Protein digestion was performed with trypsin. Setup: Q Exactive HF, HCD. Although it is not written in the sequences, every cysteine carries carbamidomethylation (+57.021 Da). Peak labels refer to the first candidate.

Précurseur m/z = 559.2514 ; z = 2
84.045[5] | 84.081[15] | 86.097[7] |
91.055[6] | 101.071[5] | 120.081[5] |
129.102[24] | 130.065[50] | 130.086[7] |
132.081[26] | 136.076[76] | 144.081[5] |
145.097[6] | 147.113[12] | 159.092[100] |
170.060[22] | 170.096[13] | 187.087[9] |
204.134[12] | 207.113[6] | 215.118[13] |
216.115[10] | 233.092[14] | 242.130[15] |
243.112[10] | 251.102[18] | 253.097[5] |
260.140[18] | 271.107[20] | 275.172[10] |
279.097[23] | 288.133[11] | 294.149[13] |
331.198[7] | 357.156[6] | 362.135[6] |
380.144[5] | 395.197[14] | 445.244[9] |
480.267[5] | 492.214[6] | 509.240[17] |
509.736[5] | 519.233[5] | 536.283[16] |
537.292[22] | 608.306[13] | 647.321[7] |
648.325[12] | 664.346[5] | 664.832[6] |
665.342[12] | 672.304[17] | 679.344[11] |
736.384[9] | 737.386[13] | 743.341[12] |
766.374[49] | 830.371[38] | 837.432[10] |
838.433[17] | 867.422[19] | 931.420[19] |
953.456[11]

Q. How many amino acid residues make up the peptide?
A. The peptide is 9 residues long.

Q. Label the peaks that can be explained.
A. imm(K-NH3) (84.081), y1-H2O (129.102), y1-NH3 (130.086), imm(Y) (136.076), y1 (147.113), imm(W) (159.092), a2 (260.140), b2 (288.133), y2 (294.149), y3-CH4SO (331.198), b3-H2O (357.156), y3 (395.197), y4-CH4SO (445.244), y4-NH3 (492.214), y4 (509.240), y5-CH4SO (608.306), y5 (672.304), y6-CH4SO (679.344), y6 (743.341), y7-CH4SO (766.374), y7 (830.371), y8-CH4SO (867.422), y8 (931.420)

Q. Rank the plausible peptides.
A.
  WTSAYNTM(ox)K [99%]
Another precursor seems to contribute: YDTAQGGFAGK, charge 2, m/z 557.76; its peaks: y2 (204.134), y3 (275.172), b2 (279.097), b3 (380.144), y6 (536.283), y7 (664.346)